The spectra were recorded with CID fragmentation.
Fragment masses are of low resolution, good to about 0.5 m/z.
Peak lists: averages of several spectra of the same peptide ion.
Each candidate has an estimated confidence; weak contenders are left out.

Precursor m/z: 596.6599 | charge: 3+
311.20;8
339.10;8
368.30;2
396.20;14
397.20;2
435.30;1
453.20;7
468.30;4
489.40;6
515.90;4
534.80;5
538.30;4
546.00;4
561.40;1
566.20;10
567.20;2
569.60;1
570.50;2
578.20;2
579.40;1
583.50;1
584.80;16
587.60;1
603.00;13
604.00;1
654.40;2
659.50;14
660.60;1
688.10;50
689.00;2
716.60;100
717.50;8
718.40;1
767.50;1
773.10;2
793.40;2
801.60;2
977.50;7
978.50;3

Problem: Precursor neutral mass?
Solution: Neutral mass: 1786.958 Da; formula: (m/z − 1.00728) × 3.

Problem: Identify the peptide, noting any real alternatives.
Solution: EGGLGGINIPLLADPSHK (confidence 0.99)

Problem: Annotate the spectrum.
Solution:
b4-H2O	339.10
b5-H2O	396.20
b5-H2O isotope	397.20
y4	468.30
y9++	489.40
y15+++	515.90
y16+++	534.80
y10++	546.00
y5-NH3 or b7-H2O	566.20
y11++	603.00
y12++	659.50
y13++	688.10
y14++	716.60
y16++	801.60
y9	977.50
y9 isotope	978.50